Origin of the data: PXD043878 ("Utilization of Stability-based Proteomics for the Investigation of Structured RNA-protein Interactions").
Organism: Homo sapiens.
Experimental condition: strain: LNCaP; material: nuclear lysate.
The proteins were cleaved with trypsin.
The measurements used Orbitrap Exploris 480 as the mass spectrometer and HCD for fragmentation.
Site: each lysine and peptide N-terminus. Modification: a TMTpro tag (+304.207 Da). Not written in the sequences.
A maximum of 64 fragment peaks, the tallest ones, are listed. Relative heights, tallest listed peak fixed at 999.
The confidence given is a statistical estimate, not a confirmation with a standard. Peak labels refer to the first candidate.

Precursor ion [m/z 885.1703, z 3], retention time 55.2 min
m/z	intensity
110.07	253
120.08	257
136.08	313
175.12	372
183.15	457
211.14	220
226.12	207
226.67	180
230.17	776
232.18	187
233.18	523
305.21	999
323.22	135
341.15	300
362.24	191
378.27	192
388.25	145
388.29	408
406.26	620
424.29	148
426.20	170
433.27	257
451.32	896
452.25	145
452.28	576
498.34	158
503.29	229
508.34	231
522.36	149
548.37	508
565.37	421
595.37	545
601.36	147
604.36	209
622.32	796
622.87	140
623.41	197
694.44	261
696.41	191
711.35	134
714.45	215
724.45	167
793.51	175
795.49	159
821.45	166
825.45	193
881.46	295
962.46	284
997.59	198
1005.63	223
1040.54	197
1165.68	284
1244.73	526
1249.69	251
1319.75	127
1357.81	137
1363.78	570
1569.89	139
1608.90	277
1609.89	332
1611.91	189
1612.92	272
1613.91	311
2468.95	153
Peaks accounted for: [(451.32, "y1"), (508.34, "y2"), (595.37, "y3"), (694.44, "y4"), (793.51, "y5"), (452.28, "b1"), (565.37, "b2"), (696.41, "b3"), (825.45, "b4"), (1040.54, "b7"), (881.46, "b11^2"), (388.25, "y5-H2O^2"), (424.29, "a1"), (120.08, "imm. F"), (305.21, "tag ion")]
Possible identities:
  FIMESGAKGCEVVVSGK [0.99]
Formula: C99[13C]21H200N22[15N]6O33S2
Theoretical neutral mass: 2652.4801 Da
Explained intensity: 29%
Backbone bonds with an ion: 11 of 16
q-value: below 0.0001
Observed mass: 2652.489 Da
Residues the ladder does not order: S5-A7, K8-E11